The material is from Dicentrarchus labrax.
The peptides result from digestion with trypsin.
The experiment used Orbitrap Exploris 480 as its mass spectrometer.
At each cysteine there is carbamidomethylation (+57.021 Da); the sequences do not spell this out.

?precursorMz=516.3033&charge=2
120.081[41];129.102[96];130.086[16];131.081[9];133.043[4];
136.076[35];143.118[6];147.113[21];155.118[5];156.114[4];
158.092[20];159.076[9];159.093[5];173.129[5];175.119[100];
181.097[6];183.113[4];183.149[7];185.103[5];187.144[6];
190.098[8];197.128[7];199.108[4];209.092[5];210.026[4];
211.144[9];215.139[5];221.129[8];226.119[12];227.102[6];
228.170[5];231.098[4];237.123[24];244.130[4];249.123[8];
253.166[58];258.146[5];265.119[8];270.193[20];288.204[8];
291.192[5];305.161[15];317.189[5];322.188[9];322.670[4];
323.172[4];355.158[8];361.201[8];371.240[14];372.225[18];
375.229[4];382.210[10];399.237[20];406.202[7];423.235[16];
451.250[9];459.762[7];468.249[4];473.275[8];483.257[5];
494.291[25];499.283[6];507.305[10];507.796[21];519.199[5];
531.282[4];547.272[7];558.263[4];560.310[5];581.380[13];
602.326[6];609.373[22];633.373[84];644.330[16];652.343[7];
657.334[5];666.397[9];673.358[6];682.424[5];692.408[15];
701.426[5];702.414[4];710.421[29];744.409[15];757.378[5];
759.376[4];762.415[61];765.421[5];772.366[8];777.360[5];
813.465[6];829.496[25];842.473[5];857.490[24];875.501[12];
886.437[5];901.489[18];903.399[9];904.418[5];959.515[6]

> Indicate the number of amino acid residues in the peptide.
8 residues.

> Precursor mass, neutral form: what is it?
Multiplying (m/z − 1.00728) by 2 gives a neutral mass of 1030.592 Da.

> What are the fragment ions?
{"175.119": "y1 +R", "322.188": "y2 +F", "423.235": "y3 +T", "633.373": "y5 +PI", "317.189": "y5²⁺", "762.415": "y6 +E", "459.762": "y7²⁺ +R", "270.193": "b2 +LR", "399.237": "b3 +E", "609.373": "b5 +PI", "710.421": "b6 +T", "857.490": "b7 +F", "158.092": "y1-NH3", "305.161": "y2-NH3", "744.409": "y6-H2O", "901.489": "y7-NH3", "451.250": "y7-NH3²⁺", "253.166": "b2-NH3", "382.210": "b3-NH3", "692.408": "b6-H2O", "371.240": "a3", "581.380": "a5", "682.424": "a6", "829.496": "a7", "507.796": "prec-NH3²⁺", "183.149": "int PI-CO", "187.144": "int IT-CO", "197.128": "int IT-H2O", "199.108": "int EP-CO", "209.092": "int EP-H2O", "211.144": "int PI", "215.139": "int IT", "221.129": "int TF-CO", "227.102": "int EP", "249.123": "int TF", "120.081": "Imm-F"}

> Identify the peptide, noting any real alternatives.
  LREPITFR (99%)

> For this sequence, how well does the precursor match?
m/z (calc) = 516.3035; error = -0.3 ppm.

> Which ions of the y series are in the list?
y1, y2, y3, y5, y6 and y7.

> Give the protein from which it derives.
Vitamin K-dependent protein C (A0A8C4GQZ9), residues 887 to 894 (not unique: other genes encoding it, 6).